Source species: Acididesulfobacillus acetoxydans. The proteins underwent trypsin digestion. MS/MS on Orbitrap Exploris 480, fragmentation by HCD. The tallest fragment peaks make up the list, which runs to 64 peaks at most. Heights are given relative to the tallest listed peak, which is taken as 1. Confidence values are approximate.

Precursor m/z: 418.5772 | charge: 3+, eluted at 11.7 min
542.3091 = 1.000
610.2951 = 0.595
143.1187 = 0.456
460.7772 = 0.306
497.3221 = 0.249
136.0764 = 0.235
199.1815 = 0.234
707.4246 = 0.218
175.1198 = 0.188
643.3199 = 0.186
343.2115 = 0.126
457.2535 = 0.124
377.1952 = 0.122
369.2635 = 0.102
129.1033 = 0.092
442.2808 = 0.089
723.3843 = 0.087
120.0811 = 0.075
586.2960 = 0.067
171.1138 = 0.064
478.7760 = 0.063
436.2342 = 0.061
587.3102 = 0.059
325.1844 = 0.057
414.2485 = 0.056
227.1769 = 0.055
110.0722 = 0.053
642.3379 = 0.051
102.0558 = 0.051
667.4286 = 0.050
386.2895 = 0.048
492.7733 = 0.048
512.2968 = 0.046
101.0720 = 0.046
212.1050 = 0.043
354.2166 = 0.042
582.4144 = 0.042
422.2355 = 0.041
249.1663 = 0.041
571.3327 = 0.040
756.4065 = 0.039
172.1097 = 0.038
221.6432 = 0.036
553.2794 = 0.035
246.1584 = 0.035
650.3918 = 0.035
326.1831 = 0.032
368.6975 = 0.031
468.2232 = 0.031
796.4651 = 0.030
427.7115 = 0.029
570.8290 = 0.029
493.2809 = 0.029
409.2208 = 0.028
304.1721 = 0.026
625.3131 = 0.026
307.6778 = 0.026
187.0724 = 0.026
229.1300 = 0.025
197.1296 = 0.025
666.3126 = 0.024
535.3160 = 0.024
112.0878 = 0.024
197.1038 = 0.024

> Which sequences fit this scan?
GLYGRPPAPVAR
Certainty: 85%
Other possibilities: GLYGRPPAVPAR (confidence 5%)
The peaks leave doubt about the order of one residue pair.

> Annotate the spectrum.
imm(R-NH3) (112.0878), imm(Y) (136.0764), a2 (143.1187), b2 (171.1138), y1 (175.1198), internal-PV (197.1296), y4 2+ (221.6432), y2-NH3 (229.1300), y2 (246.1584), y7 2+ (354.2166), internal-YGR (377.1952), y4 (442.2808), y9 2+ (460.7772), y10 2+ (542.3091), y7 (707.4246)
Another precursor seems to contribute: RVIQLGENPAR, charge 3, m/z 418.24; its peaks: y3 (343.2115), b3 (369.2635), y4 (457.2535), b4 (497.3221), y5 (586.2960), y6 (643.3199), b6 (667.4286), y7 (756.4065)